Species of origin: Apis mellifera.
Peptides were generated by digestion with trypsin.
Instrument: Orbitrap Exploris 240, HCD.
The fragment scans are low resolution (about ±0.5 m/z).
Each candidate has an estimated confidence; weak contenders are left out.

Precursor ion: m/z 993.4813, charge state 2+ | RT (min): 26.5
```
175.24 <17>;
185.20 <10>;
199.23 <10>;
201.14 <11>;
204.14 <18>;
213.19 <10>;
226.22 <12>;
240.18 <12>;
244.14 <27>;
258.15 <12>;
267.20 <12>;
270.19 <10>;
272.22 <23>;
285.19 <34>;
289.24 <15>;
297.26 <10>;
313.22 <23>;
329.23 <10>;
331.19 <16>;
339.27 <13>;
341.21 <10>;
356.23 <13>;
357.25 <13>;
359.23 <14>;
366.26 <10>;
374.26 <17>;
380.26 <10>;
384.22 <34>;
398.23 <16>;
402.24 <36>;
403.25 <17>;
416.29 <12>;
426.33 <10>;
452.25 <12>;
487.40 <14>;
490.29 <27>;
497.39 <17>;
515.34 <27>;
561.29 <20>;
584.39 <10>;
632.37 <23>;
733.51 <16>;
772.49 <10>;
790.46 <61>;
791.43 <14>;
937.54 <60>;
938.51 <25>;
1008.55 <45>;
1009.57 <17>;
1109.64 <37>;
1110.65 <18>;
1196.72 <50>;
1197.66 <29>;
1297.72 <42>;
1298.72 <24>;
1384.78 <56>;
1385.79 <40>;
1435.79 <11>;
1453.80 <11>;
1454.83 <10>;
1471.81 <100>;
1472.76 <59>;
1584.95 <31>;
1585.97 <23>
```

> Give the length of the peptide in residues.
The peptide is 21 residues long.

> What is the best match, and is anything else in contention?
SGVSALSSTSTAFGTAASNNR
Estimated probability: 0.99

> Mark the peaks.
1471.81 = y15, 790.46 = y8 or b9, 937.54 = y9, 1472.76 = y15 isotope, 1384.78 = y14, 1196.72 = y12, 1008.55 = y10, 1297.72 = y13, 1385.79 = y14 isotope, 1109.64 = y11, 402.24 = b5, 384.22 = b5-18, 1584.95 = y16, 1197.66 = y12 isotope, 244.14 = b3, 515.34 = b6, 490.29 = y4, 938.51 = y9 isotope, 1298.72 = y13 isotope, 1585.97 = y16 isotope, 313.22 = b4-18, 632.37 = y6, 272.22 = y2-17, 561.29 = y5, 1110.65 = y11 isotope, 175.24 = y1, 403.25 = y3, 497.39 = b6-18, 1009.57 = y10 isotope, 374.26 = a5, 733.51 = y7, 331.19 = b4, 289.24 = y2, 487.40 = a6, 226.22 = b3-18, 584.39 = b7-18, 772.49 = b9-18 or y8-18

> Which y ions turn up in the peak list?
y1, y2, y3, y4, y5, y6, y7, y9, y10, y11, y12, y13, y14, y15 and y16.

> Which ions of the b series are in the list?
b3, b4, b5 and b6.